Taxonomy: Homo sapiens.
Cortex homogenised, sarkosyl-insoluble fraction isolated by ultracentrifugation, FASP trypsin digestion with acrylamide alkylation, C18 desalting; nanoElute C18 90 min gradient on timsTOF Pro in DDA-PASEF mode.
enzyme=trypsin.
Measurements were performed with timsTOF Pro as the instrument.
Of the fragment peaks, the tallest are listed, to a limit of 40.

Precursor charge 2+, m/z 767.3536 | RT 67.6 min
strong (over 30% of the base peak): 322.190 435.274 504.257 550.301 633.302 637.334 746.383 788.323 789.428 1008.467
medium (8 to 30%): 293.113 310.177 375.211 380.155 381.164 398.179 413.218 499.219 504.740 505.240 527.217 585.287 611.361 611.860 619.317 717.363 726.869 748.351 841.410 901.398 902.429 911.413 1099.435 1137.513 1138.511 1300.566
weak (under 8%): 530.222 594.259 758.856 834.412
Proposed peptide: ARFEELC[+47.9847]SDLFR (0.90)
Monoisotopic mass: 1532.6929 Da
Mass error: -0.2 ppm
Backbone bonds with an ion: 8 of 11
Measured neutral mass: 1532.693 Da
Ion assignments: 322.190 is y2 +FR, 435.274 is y3 +L, 550.301 is y4 +D, 637.334 is y5 +S, 788.323 is y6 +C[+47.9847], 901.398 is y7 +L, 375.211 is b3 +ARF, 504.257 is b4 +E, 633.302 is b5 +E, 746.383 is b6 +L, 1099.435 is b9 +C[+47.9847]SD, 619.317 is y5-H2O